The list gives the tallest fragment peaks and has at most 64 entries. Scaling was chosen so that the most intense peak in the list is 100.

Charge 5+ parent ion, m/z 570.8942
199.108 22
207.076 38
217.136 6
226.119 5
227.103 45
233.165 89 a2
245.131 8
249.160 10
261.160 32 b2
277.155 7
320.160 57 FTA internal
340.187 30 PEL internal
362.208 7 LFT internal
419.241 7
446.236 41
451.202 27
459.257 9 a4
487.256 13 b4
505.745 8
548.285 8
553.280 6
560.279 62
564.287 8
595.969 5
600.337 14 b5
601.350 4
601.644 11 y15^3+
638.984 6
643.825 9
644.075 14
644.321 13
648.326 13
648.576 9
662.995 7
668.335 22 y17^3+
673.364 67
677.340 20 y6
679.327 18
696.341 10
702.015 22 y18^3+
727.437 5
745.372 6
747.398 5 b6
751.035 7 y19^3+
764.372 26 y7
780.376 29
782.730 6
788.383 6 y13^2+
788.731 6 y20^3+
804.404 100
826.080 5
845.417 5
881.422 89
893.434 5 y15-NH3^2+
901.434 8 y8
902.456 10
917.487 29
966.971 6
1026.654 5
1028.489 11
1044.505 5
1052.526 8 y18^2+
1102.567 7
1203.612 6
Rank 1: LFPELFTAENLRLQYNHSGAC(+57.02)NKK
Assignment confidence: fairly high, 90%
Other contenders: none in contention
Formula: C127H196N36O37S
Calculated monoisotopic mass: 2849.4283 Da
Error: +2.2 ppm
From protein: BEN domain-containing protein 3 (BEND3, Q5T5X7)
Protein positions: 747-770
Species: Homo sapiens
Order not shown by the fragments: L1-F2, P3-E4, A8-E9, N10-L11, R12-N16, G19-K24

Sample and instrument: Source species: Homo sapiens. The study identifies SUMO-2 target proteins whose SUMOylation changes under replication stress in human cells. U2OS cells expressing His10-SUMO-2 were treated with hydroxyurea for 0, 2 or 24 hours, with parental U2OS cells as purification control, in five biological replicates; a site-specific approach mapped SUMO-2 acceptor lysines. The enzyme used for digestion was trypsin. Fragmentation | HCD.